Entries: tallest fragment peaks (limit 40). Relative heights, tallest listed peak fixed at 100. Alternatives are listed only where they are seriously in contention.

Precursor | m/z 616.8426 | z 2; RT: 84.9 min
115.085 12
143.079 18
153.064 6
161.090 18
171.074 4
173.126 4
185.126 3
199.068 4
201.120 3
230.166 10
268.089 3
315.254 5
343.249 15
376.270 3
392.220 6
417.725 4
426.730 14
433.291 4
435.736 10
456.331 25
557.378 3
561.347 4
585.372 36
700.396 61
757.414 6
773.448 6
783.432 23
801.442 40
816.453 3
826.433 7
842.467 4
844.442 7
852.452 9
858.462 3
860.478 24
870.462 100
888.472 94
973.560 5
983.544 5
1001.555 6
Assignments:
ion	m/z
y2	161.09
b1	343.25
b2	456.33
b3	585.37
b4	700.40
b5	801.44
b6	888.47
b7	1001.56
y2-18	143.08
b5-18	783.43
b6-18	870.46
b7-18	983.54
a1	315.25
a3	557.38
a5	773.45
a6	860.48
a7	973.56
internal-SI-28	173.13
internal-IA	185.13
internal-SI	201.12
tag ion	230.17
Possible sequences:
1) [TMT6plex]-LLEDTSIAAA (prob. 99%)
Mods: a TMT 6/10/11-plex tag on the N-terminus
Formula: C51[13C]4H94N11[15N]O19
Theoretical neutral mass: 1231.6863 Da
Precursor mass error: -12.7 ppm
Explained intensity: 82%
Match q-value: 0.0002
Measured neutral mass: 1231.671 Da

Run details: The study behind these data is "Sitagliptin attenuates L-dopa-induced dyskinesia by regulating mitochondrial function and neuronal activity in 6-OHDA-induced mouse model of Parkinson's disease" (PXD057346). This sample is of Mus musculus origin. Sample details: run type: fraction series; material: striatum; mixed conditions: vehicle + L-dopa and sitagliptin + L-dopa; fraction: fraction 07. The proteins underwent trypsin digestion. MS2 spectra: HCD, acquired on Orbitrap Exploris 240.